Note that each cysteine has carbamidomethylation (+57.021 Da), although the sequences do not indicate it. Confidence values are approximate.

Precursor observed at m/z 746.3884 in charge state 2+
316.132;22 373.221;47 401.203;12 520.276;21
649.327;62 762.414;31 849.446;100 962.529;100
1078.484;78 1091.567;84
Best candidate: ASELELSLTQSSAR
Confidence in the match: strong, 90%
Elemental formula: C61H106N18O25
Theoretical neutral mass: 1490.7577 Da
Precursor mass error: +3.1 ppm
Bonds covered: 5 of 13
Measured neutral mass: 1490.762 Da
Matched peaks: 401.203 is b4; 649.327 is y6; 762.414 is y7; 849.446 is y8; 962.529 is y9; 1091.567 is y10

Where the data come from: The sample was obtained from Arabidopsis thaliana. The sample: strain: Col-0; time: 2.5 weeks growth; medium: soil, 16 hour photoperiod. The digesting enzyme was trypsin. Data acquired on Q Exactive.